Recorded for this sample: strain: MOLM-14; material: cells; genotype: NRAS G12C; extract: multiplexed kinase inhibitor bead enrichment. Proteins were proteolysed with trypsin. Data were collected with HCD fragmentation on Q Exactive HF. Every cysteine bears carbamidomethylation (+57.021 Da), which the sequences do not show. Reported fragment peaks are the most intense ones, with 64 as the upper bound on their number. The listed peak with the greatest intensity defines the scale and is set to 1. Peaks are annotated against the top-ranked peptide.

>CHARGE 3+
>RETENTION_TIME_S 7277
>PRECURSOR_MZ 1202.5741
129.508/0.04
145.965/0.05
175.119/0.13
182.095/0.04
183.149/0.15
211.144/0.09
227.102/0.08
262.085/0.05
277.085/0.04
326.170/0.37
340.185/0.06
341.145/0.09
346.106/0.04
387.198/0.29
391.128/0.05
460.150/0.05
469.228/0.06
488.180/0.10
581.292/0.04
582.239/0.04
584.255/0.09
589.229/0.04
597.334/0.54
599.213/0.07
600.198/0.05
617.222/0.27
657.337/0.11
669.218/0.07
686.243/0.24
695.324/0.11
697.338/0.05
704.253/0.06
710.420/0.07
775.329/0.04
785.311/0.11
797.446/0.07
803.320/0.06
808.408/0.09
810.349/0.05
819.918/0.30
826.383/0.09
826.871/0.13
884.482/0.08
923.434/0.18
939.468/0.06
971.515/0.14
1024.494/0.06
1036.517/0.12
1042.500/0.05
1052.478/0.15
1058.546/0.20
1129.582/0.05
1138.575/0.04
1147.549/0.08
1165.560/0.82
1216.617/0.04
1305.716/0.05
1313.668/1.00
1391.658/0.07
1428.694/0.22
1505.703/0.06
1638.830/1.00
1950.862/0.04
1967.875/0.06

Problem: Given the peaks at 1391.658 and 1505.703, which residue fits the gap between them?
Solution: Delta = 114.045; match: asparagine (N) (residue mass 114.043).

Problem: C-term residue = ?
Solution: The residue is arginine (R).

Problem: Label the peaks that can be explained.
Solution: [(175.12, "y(1)"), (387.20, "y(3)"), (597.33, "y(5)"), (710.42, "y(6)"), (797.45, "y(7)"), (884.48, "y(8)"), (971.52, "y(9)"), (1058.55, "y(10)"), (1129.58, "y(11)"), (1216.62, "y(12)"), (1313.67, "y(13)"), (657.34, "y(13)^2+"), (1428.69, "y(14)"), (1638.83, "y(16)"), (819.92, "y(16)^2+"), (211.14, "b(2)"), (340.19, "b(3)"), (695.32, "b(6)"), (808.41, "b(7)"), (923.43, "b(8)"), (1036.52, "b(9)"), (1165.56, "b(10)"), (1391.66, "b(12)"), (1505.70, "b(13)"), (1967.88, "b(17)"), (1042.50, "y(20)-17^2+"), (1147.55, "b(10)-18"), (1950.86, "b(17)-17"), (183.15, "a(2)"), (227.10, "internal PE"), (262.09, "internal NM[Oxidation]"), (277.09, "internal M[Oxidation]E"), (326.17, "internal PLD"), (341.15, "internal PEN"), (391.13, "internal ENM[Oxidation]"), (469.23, "internal PEEL"), (488.18, "internal PENM[Oxidation]"), (581.29, "internal PLDPSA"), (582.24, "internal PEPEE"), (584.26, "internal PEELD"), (617.22, "internal PENM[Oxidation]E"), (697.34, "internal PEELDL"), (704.25, "internal PENM[Oxidation]ES")]

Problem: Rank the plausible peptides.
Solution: LPEPEELDLEPENM[Oxidation]ESVPLDPSASSSSLPLPDR [secure]

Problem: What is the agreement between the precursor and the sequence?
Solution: The calculated value is m/z 1202.5732, and the resulting error is +0.7 ppm.

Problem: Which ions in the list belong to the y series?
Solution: y1, y3, y5, y6, y7, y8, y9, y10, y11, y12, y13, y14 and y16.

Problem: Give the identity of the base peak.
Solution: m/z 1638.830 is y(16): the last 16 residues (PLDPSASSSSLPLPDR), charge 1+.